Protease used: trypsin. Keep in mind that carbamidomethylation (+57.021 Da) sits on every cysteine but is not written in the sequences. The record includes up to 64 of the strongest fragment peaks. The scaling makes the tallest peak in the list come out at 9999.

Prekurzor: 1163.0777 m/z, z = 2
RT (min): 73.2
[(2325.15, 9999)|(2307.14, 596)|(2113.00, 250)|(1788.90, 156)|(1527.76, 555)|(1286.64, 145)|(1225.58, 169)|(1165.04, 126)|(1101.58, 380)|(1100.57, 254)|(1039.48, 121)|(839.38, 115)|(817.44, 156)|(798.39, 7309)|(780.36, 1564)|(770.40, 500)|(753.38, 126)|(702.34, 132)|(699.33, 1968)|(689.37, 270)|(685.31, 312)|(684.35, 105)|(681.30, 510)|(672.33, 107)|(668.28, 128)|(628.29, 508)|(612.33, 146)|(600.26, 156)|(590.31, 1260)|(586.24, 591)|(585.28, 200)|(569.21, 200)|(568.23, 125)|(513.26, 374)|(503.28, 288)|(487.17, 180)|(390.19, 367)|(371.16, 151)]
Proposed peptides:
1. IVNGEDAVPGSWPWQVSLQDK, probability 0.99
Elemental formula: C105H157N27O33; Mass error: -1.2 ppm; Cleavages seen: 12 of 20; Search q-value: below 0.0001; Order not fixed by the main ion series: I1-V2, N3-E5, P9-S11, P13-W14, Q19-K21
Fragment matches: 390.19 -> y3, 503.28 -> y4, 513.26 -> b5, 590.31 -> y5, 628.29 -> b6, 689.37 -> y6, 699.33 -> b7, 770.40 -> a8, 798.39 -> b8, 817.44 -> y7, 1039.48 -> b11, 1100.57 -> y9, 1225.58 -> b12, 1286.64 -> y10, 1527.76 -> y13, 2113.00 -> y19